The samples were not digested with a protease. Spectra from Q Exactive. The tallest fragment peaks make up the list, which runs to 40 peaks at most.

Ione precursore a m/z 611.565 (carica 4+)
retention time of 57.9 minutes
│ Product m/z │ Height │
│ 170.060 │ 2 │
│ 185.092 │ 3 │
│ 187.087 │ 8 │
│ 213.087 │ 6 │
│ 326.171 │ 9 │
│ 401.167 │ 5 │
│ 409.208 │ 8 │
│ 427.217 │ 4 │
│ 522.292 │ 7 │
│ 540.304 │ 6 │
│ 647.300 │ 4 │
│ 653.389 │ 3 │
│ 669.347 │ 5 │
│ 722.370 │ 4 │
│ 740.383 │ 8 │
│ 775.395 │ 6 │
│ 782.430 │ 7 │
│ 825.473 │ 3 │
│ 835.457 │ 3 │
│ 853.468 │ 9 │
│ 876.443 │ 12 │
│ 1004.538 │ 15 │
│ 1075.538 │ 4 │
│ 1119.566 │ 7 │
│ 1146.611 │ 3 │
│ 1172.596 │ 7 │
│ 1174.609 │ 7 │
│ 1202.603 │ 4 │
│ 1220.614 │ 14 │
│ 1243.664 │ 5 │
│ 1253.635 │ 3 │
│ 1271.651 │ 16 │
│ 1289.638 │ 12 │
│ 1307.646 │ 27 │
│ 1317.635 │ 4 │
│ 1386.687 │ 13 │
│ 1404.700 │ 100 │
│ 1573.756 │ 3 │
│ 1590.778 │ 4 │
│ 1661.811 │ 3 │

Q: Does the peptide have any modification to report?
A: No, none.

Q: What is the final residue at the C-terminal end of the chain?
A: D, that is, aspartate.

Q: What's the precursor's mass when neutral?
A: First m/z − 1.00728, then × 4: 2442.231 Da.

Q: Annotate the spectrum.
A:
647.300 → y5
775.395 → y6
876.443 → y7
1004.538 → y8
1119.566 → y9
1220.614 → y10
1307.646 → y11
1404.700 → y12
1590.778 → y13
1661.811 → y14
326.171 → b3
540.304 → b5
653.389 → b6
782.430 → b7
853.468 → b8
1202.603 → y10-H2O
1289.638 → y11-H2O
1386.687 → y12-H2O
1573.756 → y13-NH3
522.292 → b5-H2O
835.457 → b8-H2O
825.473 → a8
185.092 → int. PS
213.087 → int. PD
401.167 → int. PSTD
427.217 → int. PDLT
669.347 → int. PDLTLE

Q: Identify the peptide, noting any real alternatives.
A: LPDLTLEAWPSTDKTKREEVD (0.95)

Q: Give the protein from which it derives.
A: Amelogenin, X isoform (AMELX, Q99217), residues 171 to 191.

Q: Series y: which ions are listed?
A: y5, y6, y7, y8, y9, y10, y11, y12, y13 and y14.

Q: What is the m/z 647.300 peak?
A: At m/z 647.300: y5, corresponding to the last 5 residues (REEVD), charge 1+.